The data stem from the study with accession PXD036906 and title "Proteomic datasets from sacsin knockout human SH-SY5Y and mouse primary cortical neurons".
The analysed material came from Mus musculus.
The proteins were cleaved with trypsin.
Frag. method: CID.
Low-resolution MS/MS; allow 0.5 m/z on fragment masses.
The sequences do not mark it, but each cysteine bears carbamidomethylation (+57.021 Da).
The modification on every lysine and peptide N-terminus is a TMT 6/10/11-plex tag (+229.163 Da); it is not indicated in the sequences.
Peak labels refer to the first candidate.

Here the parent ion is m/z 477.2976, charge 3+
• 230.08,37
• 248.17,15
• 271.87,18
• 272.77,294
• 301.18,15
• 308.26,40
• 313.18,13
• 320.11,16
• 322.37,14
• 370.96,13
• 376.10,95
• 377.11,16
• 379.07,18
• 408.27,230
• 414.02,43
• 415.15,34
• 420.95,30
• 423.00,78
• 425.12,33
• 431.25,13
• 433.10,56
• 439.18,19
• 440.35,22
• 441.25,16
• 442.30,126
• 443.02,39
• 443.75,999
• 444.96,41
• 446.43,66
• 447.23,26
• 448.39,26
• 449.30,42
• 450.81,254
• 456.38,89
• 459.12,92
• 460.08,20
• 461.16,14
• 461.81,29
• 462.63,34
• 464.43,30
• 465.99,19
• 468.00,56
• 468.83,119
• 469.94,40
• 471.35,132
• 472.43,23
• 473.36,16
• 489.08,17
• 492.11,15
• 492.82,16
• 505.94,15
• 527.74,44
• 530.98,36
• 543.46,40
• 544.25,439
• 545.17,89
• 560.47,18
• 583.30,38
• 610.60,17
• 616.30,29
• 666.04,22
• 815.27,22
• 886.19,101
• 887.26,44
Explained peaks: {"y1": 376.10, "y3": 544.25, "y3^2": 272.77, "b7": 815.27, "b7^2": 408.27, "b8": 886.19, "b8^2": 443.75, "b10^2": 527.74, "precursor-H2O^3": 471.35, "y1+i": 377.11, "y3+i": 545.17, "b8+i": 887.26}
Proposed sequence: TALASAAAPAK
Certainty: 98%
Modifications: only the fixed ones | Chemical formula: C58[13C]8H114N14[15N]2O18 | Explained intensity: 55% | Neutral mass: 1428.871 Da